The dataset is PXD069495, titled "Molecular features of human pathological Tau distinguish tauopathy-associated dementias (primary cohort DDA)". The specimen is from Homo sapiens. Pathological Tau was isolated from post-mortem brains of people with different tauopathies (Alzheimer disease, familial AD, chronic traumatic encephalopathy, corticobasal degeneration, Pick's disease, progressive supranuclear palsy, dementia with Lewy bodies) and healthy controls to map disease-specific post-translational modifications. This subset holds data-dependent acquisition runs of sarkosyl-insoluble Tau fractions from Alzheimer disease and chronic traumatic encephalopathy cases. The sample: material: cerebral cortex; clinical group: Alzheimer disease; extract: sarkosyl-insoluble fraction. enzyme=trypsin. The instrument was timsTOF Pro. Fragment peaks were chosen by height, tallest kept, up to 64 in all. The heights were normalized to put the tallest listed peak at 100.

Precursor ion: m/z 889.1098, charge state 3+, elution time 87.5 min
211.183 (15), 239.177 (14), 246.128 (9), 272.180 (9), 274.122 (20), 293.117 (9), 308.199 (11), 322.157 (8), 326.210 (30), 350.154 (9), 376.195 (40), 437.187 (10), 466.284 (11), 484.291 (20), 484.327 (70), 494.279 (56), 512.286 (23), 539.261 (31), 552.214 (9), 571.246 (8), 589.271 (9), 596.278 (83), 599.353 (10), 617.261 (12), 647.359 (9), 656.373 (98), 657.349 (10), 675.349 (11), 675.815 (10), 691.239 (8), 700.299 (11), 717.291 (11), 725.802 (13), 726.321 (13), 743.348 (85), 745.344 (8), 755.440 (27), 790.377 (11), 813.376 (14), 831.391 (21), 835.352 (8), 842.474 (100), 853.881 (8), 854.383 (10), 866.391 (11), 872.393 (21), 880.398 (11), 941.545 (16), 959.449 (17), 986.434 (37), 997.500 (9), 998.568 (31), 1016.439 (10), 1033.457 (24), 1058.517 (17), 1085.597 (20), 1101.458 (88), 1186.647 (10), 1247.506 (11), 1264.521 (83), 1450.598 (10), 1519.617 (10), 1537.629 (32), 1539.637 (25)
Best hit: LEGDMATIQVYEETSGVSVGDPVLR (0.99)
PTMs: none; Mass error: +4.6 ppm; Share of listed intensity explained: 32%; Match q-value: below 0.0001; Protein: V-type proton ATPase catalytic subunit A (ATP6V1A, P38606); Organism: Homo sapiens; Neutral mass: 2664.308 Da
Peak identities: 484.327 y4; 599.353 y5; 656.373 y6; 755.440 y7; 842.474 y8; 941.545 y9; 998.568 y10; 1085.597 y11; 1186.647 y12; 617.261 b6; 831.391 b8; 959.449 b9; 1058.517 b10; 700.299 b7-H2O; 813.376 b8-H2O